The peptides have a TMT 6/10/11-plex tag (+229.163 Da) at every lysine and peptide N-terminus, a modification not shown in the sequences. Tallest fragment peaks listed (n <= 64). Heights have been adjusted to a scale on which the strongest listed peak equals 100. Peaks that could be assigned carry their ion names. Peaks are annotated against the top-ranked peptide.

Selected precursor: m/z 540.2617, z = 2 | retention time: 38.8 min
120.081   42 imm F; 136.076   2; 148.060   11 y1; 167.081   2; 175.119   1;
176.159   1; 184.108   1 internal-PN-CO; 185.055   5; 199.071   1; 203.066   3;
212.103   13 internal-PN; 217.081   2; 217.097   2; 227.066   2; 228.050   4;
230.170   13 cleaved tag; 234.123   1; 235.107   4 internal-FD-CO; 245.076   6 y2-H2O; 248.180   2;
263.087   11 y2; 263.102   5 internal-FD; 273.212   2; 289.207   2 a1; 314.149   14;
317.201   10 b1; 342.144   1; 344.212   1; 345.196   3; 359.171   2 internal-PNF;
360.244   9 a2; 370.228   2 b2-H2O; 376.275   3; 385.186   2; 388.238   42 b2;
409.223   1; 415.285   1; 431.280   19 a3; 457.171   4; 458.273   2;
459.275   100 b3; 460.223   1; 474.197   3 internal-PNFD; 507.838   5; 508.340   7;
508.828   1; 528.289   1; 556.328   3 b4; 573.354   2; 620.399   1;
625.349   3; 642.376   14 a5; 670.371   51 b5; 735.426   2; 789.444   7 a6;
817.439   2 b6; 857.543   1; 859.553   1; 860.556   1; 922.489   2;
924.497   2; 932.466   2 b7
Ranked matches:
#1 SAAPNFDE - very strong
Modifications: only the fixed ones
Elemental formula: C44[13C]4H71N10[15N]O17
Calculated mass: 1078.5134 Da
Precursor mass error: -4.2 ppm
Bonds covered: 7 of 7
Organism: Drosophila melanogaster
Measured neutral mass: 1078.509 Da
Stretches of unproven order: none

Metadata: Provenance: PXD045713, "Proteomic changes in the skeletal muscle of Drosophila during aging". Derived from Drosophila melanogaster. Sample conditions: run type: fraction series; strain: w1118; material: thorax (skeletal muscle), male; mixed conditions: age 1 week and 8 weeks; fraction: 5. Digested with trypsin. Instrument used: Orbitrap Fusion. Fragmentation used: HCD.